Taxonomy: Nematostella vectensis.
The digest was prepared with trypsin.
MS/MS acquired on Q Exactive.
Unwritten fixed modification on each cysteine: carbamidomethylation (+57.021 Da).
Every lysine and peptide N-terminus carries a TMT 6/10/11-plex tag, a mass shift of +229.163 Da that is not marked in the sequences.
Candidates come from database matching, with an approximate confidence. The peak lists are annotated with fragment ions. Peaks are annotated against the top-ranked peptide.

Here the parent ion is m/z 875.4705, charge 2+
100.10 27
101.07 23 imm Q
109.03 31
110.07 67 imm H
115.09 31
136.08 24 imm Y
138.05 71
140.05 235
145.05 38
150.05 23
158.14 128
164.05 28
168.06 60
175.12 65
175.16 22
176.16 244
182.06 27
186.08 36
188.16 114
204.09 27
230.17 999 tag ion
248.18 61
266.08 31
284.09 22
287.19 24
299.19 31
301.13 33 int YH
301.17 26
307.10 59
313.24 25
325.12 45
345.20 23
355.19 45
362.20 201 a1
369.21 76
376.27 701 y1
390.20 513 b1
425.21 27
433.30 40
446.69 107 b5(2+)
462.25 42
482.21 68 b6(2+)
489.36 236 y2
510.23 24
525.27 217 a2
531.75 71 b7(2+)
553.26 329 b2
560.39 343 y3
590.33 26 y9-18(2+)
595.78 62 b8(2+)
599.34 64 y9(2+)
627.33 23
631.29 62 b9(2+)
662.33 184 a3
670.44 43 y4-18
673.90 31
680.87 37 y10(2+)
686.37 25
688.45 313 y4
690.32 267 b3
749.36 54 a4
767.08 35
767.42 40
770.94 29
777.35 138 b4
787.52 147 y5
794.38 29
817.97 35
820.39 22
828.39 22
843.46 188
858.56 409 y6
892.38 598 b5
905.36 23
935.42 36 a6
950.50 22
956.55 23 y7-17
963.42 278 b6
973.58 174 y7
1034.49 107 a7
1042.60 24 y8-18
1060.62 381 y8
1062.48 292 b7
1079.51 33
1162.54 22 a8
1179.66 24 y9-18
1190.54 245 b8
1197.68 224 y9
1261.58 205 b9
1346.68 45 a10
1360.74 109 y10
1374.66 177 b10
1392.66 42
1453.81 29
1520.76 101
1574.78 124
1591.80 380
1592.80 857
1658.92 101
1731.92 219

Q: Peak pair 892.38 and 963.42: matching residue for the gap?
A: gap=71.04; residue=alanine (A); residue mass=71.04

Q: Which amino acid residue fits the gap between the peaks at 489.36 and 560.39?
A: The gap amounts to 71.03; the matching residue is alanine (A) at residue mass 71.04.

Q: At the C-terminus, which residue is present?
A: It is lysine (K).

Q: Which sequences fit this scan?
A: {"CYHSDAVQALK": "very high, 99%"}

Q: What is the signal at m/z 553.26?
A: The identity of the m/z 553.26 peak is b2: the first 2 residues (CY), charge 1+.

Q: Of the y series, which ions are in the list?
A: y1, y2, y3, y4, y5, y6, y7, y8, y9 and y10.

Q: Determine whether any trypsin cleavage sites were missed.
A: The peptide contains none.

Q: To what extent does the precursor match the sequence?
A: Expected m/z 875.4715; deviation -1.2 ppm.